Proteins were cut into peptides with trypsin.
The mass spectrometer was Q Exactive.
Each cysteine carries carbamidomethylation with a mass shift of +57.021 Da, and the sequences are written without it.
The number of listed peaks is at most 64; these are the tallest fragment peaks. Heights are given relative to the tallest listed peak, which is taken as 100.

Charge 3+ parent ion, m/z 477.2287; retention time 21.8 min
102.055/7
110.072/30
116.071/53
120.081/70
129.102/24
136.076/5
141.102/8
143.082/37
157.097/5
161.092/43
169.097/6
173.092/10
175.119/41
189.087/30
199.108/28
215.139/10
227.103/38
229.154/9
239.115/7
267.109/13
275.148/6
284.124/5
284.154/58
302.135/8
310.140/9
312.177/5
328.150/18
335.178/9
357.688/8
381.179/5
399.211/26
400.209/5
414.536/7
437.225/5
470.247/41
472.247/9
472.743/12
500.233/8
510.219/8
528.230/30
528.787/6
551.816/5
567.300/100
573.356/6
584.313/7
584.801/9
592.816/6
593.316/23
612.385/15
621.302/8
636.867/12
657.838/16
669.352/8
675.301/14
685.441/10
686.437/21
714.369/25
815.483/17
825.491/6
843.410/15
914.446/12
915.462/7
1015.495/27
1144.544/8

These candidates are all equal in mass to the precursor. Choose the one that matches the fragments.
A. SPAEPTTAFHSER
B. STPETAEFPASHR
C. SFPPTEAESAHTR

Option B. b and y ions matched in the spectrum: 1 for A, 14 for B and 1 for C.

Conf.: 0.99
Marked peaks:
| m/z | ion |
|---|---|
| 102.055 | imm. E |
| 110.072 | imm. H |
| 120.081 | imm. F |
| 141.102 | int(PA-CO) |
| 161.092 | a2 |
| 169.097 | int(PA) |
| 173.092 | int(TA) |
| 175.119 | y1 |
| 189.087 | b2 |
| 199.108 | int(TP) |
| 227.103 | int(PE) |
| 275.148 | y5-H2O++ |
| 284.124 | int(ETA-H2O) |
| 284.154 | y5++ |
| 302.135 | int(ETA) |
| 310.140 | int(TPE-H2O) |
| 312.177 | y2 |
| 328.150 | int(TPE) |
| 357.688 | y6++ |
| 399.211 | y3 |
| 414.536 | y11+++ |
| 470.247 | y4 |
| 528.230 | int(PETAE) |
| 567.300 | y5 |
| 621.302 | y11++ |
| 675.301 | int(PETAEF) |
| 714.369 | y6 |
| 843.410 | y7 |
| 914.446 | y8 |
| 1015.495 | y9 |
| 1144.544 | y10 |